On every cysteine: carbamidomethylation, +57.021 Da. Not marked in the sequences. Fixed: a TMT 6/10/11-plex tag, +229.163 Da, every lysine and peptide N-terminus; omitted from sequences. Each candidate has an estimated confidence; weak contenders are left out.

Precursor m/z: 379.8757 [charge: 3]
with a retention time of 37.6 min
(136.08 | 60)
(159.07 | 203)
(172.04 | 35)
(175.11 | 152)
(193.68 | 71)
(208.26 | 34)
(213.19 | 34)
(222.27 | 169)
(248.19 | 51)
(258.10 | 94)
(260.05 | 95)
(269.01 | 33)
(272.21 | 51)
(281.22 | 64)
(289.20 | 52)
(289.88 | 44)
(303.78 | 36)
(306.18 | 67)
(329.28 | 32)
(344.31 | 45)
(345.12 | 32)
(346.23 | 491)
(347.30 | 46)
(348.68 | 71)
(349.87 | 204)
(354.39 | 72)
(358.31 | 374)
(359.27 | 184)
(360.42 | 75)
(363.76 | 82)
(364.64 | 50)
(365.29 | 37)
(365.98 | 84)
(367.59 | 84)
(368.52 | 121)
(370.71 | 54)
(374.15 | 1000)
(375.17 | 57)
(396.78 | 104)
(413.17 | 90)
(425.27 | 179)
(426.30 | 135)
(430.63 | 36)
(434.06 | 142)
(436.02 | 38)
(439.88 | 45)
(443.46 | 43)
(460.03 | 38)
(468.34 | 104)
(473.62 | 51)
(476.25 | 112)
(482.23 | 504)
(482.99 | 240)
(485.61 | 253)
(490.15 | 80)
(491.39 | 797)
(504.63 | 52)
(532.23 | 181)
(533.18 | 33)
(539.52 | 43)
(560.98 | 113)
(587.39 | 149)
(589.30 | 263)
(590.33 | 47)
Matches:
1. RGYWGNR 99%
Modifications: only the fixed ones
Formula: C48[13C]4H77N16[15N]O12
Calculated mass: 1136.6042 Da
Error: +0.9 ppm
Backbone bonds with an ion: 5 of 6
From protein: Small ribosomal subunit protein uS5 (PAPYR_3438, A0ABQ9YN29)
Order taken from the database: R1-G2
Peak identities: {"y1": 175.11, "y2": 289.20, "y3": 346.23, "y4": 532.23, "b2 2+": 222.27, "b4 2+": 396.78, "b6 2+": 482.23, "b3-NH3": 589.30, "a1": 358.31, "b5 2+ or b2-H2O": 425.27, "p-H2O 3+": 374.15, "imm. Y": 136.08, "imm. W": 159.07, "y4 iso1": 533.18, "b3-NH3 iso1": 590.33}

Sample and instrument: The sample comes from Paratrimastix pyriformis. Recorded for this sample: material: cells; tmt channels: differential centrifugation subcellular fractions (LOPIT). Cleavage enzyme: trypsin. The mass spectrometer used was Orbitrap Fusion, with CID as the fragmentation method. MS2 resolution: low (0.5 m/z tolerance).